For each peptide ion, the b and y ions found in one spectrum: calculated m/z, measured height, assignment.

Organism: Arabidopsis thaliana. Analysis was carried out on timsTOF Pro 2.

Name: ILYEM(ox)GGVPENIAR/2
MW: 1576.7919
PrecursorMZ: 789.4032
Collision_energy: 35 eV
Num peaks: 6
473.283 95 y4+
666.317 25 b5+
699.378 83 y6+
855.468 45 y8+
912.490 100 y9+
1059.525 45 y10+

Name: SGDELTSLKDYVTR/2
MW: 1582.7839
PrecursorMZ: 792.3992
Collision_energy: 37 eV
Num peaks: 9
502.214 82 b5+
538.298 64 y4+
653.325 100 y5+
781.420 73 y6+
894.504 95 y7+
981.536 45 y8+
1046.500 73 b10+
1082.584 81 y9+
1308.632 25 b12+

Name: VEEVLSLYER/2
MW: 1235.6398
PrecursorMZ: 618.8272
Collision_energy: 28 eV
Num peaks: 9
358.161 100 b3+
457.229 15 b4+
467.225 37 y3+
580.309 61 y4+
667.341 45 y5+
780.425 58 y6+
879.493 67 y7+
1008.536 54 y8+
1137.579 65 y9+

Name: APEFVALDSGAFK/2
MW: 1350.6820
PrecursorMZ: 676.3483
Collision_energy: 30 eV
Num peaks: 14
298.140 73 b3+
422.240 36 y4+
445.208 45 b4+
509.272 39 y5+
544.277 100 b5+
615.314 31 b6+
624.299 44 y6+
728.398 26 b7+
737.383 51 y7+
808.420 33 y8+
843.425 38 b8+
907.488 40 y9+
1054.557 20 y10+
1183.599 16 y11+

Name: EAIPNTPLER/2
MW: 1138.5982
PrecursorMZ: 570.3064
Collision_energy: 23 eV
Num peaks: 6
201.087 100 b2+
314.171 39 b3+
514.298 50 y4+
729.389 45 y6+
826.442 66 y7+
939.526 42 y8+

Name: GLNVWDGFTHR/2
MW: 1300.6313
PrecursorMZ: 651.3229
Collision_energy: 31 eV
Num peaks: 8
285.156 77 b3+
384.224 75 b4+
617.315 57 y5+
732.342 73 y6+
889.420 53 b8+
918.422 100 y7+
1017.490 56 y8+
1131.533 44 y9+

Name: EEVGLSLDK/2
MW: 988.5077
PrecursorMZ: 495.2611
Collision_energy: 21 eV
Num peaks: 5
262.140 58 y2+
462.256 63 y4+
575.340 45 y5+
632.361 100 y6+
731.430 91 y7+

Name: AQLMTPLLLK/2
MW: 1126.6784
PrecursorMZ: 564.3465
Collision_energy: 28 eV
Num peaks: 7
200.103 67 b2+
373.281 32 y3+
583.418 19 y5+
684.465 22 y6+
815.506 100 y7+
928.590 53 y8+
1056.649 36 y9+

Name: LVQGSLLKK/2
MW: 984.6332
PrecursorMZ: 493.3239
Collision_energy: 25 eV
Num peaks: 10
275.208 8 y2+
341.218 19 b3+
388.292 26 y3+
485.272 17 b5+
588.408 23 y5+
598.356 24 b6+
645.429 100 y6+
711.440 28 b7+
773.488 93 y7+
872.556 35 y8+

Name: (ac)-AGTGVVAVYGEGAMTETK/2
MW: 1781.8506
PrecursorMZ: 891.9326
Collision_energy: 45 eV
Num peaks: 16
329.146 84 b4+
428.214 63 b5+
478.251 100 y4+
527.282 56 b6+
598.320 67 b7+
609.291 45 y5+
680.328 71 y6+
697.388 53 b8+
737.350 50 y7+
860.451 37 b9+
866.392 29 y8+
923.414 68 y9+
1086.477 75 y10+
1185.546 48 y11+
1256.583 80 y12+
1355.651 63 y13+

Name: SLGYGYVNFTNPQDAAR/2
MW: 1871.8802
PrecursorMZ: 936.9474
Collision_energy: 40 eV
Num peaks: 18
246.156 37 y2+
317.193 46 y3+
432.220 29 y4+
478.230 35 b5+
560.279 13 y5+
641.293 34 b6+
657.331 83 y6+
740.361 35 b7+
771.374 100 y7+
854.404 14 b8+
872.422 26 y8+
1001.473 33 b9+
1019.490 30 y9+
1102.520 18 b10+
1133.533 28 y10+
1232.602 18 y11+
1395.665 30 y12+
1452.687 3 y13+

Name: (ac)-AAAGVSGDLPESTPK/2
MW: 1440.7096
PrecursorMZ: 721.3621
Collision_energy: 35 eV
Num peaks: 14
256.129 100 b3+
313.151 68 b4+
412.219 54 b5+
432.245 6 y4+
499.251 71 b6+
658.341 94 y6+
671.299 56 b8+
771.425 38 y7+
784.384 38 b9+
886.452 30 y8+
943.473 63 y9+
1030.505 72 y10+
1129.573 41 y11+
1186.595 42 y12+